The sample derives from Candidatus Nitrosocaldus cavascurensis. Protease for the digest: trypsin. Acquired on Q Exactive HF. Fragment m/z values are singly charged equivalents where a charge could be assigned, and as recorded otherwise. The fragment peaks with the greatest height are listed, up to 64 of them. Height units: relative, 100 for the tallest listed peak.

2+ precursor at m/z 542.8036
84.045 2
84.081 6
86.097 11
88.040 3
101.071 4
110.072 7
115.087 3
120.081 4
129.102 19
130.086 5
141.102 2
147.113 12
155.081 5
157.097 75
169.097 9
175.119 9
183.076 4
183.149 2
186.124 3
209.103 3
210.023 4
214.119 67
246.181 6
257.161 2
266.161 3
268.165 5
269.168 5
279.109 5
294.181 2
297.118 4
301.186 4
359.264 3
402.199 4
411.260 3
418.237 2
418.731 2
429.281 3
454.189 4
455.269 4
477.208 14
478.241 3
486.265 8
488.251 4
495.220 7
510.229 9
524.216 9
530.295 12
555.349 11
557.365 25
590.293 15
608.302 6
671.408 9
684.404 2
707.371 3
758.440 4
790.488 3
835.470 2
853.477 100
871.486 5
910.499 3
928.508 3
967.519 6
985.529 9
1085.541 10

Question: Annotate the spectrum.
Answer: y1 at 147.113; y2 at 246.181; y3 at 359.264; y5 at 557.365; y6 at 671.408; y7 at 758.440; y8 at 871.486; y9 at 928.508; y10 at 985.529; b2 at 157.097; b3 at 214.119; y1-17 at 130.086; y8-18 at 853.477; y9-18 at 910.499; y10-18 at 967.519; b6-18 at 510.229; a2 at 129.102; a3 at 186.124; internal PTLV at 411.260; imm K-17 at 84.081; imm L/I at 86.097

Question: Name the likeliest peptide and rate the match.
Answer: VGGP[Oxidation]SNPTLVK
Est. probability: 90%

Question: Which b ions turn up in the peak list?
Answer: b2 and b3.

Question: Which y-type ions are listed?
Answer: y1, y2, y3, y5, y6, y7, y8, y9 and y10.